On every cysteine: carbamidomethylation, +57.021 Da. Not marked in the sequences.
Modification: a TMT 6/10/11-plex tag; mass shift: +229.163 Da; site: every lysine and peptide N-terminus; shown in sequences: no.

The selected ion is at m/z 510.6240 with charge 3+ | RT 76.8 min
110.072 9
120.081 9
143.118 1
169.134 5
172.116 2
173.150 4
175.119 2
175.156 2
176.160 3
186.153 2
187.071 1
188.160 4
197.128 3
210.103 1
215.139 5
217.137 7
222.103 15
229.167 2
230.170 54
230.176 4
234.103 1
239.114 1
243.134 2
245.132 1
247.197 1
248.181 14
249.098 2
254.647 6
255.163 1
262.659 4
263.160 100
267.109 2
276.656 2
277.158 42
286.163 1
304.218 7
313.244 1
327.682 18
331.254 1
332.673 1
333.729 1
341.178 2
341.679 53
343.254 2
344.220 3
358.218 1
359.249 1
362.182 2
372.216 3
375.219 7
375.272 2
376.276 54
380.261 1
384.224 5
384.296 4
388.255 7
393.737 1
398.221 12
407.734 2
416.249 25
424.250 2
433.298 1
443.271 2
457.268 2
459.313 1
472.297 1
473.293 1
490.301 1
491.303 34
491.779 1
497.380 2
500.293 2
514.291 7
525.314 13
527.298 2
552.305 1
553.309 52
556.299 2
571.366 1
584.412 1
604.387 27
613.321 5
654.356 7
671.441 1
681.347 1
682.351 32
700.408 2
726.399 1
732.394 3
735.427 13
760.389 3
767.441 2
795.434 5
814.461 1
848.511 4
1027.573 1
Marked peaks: 376.276 -> y1 +K; 491.303 -> y2 +D; 604.387 -> y3 +L; 735.427 -> y4 +M; 848.511 -> y5 +L; 416.249 -> b1 +W; 553.309 -> b2 +H; 277.158 -> b2^2; 682.351 -> b3 +E; 341.679 -> b3^2; 795.434 -> b4 +L; 398.221 -> b4^2; 359.249 -> y1-NH3; 473.293 -> y2-H2O; 332.673 -> b3-H2O^2; 388.255 -> a1; 525.314 -> a2; 654.356 -> a3; 767.441 -> a4; 215.139 -> int. EL-CO; 217.137 -> int. LM-CO; 239.114 -> int. HE-CO; 243.134 -> int. EL; 245.132 -> int. LM; 249.098 -> int. HE-H2O; 267.109 -> int. HE; 358.218 -> int. LML; 110.072 -> imm. H; 230.170 -> whole tag
Hits: {"WHELMLDK": "99%"}
Modifications: only the fixed ones
Elemental formula: C65[13C]8H114N14[15N]2O17S
Error: +1.6 ppm
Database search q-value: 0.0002
Taxon: Homo sapiens
Precursor neutral mass: 1528.850 Da
Order taken from the database: none

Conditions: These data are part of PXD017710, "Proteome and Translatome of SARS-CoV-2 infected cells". Species of origin: Homo sapiens. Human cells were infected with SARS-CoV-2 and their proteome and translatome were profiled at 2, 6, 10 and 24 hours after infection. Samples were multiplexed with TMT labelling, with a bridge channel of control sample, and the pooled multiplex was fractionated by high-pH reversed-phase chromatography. Digestion was done with trypsin. Mass spectrometer: Q Exactive HF. Fragmentation method: HCD.